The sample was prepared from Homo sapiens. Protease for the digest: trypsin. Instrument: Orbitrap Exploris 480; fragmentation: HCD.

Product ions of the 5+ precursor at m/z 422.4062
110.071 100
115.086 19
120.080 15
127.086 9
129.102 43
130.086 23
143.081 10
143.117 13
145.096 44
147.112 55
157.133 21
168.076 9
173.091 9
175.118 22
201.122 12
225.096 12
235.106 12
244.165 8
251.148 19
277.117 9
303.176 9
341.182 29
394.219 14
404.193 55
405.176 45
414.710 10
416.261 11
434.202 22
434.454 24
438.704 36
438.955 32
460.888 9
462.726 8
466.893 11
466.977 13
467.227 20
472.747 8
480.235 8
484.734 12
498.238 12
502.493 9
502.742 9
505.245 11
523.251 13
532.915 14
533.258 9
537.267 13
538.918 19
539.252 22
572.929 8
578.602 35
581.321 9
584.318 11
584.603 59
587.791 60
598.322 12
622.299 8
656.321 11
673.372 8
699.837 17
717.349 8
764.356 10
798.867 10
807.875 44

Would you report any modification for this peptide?
No modifications to list.

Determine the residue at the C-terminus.
Arginine, symbol R.

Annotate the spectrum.
m/z 110.071: imm. H
m/z 145.096: a(2)
m/z 173.091: b(2)
m/z 175.118: y(1)
m/z 303.176: y(2)
m/z 416.261: y(3)
m/z 466.893: y(11)³⁺
m/z 472.747: y(7)²⁺
m/z 537.267: y(8)²⁺
m/z 538.918: y(13)³⁺
m/z 539.252: y(13)³⁺ isotope
m/z 584.603: y(14)³⁺
m/z 587.791: y(9)²⁺
m/z 622.299: y(15)³⁺
m/z 656.321: y(10)²⁺
m/z 699.837: y(11)²⁺
m/z 764.356: y(12)²⁺
m/z 798.867: y(13)-H2O²⁺
m/z 807.875: y(13)²⁺

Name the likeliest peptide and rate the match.
#1 TAALHSESHTERDQEIQR - near certain

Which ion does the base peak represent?
m/z 110.071 = imm. H; the immonium ion of histidine.

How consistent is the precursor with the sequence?
Referenced to the computed m/z of 422.4081, the error is -4.6 ppm.